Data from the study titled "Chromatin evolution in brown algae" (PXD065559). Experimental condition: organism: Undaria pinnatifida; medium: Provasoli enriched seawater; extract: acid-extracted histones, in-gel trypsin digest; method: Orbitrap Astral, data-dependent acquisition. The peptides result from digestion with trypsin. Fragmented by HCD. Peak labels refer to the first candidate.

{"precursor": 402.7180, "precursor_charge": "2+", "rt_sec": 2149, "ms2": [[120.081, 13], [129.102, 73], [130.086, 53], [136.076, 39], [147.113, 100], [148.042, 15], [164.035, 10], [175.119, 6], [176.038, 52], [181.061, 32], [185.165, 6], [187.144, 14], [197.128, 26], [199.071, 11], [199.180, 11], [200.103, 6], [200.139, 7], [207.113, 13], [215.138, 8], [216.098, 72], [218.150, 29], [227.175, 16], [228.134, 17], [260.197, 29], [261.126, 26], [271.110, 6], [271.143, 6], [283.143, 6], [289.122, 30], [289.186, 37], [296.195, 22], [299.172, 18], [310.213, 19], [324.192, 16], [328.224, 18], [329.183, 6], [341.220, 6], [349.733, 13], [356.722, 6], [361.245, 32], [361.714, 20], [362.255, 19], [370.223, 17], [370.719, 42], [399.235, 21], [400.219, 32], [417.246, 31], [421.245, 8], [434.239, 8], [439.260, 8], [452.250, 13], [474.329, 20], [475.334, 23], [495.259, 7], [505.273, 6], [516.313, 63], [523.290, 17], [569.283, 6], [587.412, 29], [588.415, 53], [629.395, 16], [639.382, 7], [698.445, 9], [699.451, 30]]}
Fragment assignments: 129.102: y1-H2O | 130.086: y1-NH3 | 147.113: y1 | 148.042: a1 | 176.038: b1 | 200.139: y2-H2O | 218.150: y2 | 261.126: a2 | 271.110: b2-H2O | 271.143: internal QAA | 289.122: b2 | 289.186: y3 | 299.172: internal VQA | 324.192: b3-CH4SO | 341.220: internal LVQ | 370.719: parent-CH4SO²⁺ | 399.235: y4-H2O | 400.219: y4-NH3 | 417.246: y4 | 452.250: b4-CH4SO | 516.313: y5 | 523.290: b5-CH4SO | 629.395: y6
Sequence: [Formyl]-M[Oxidation]LVQAAK (prob. 90%)
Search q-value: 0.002
Protein match: ATP synthase subunit 9, mitochondrial (atp9, V9PA57)
Protein positions: 1-7
Order taken from the database: none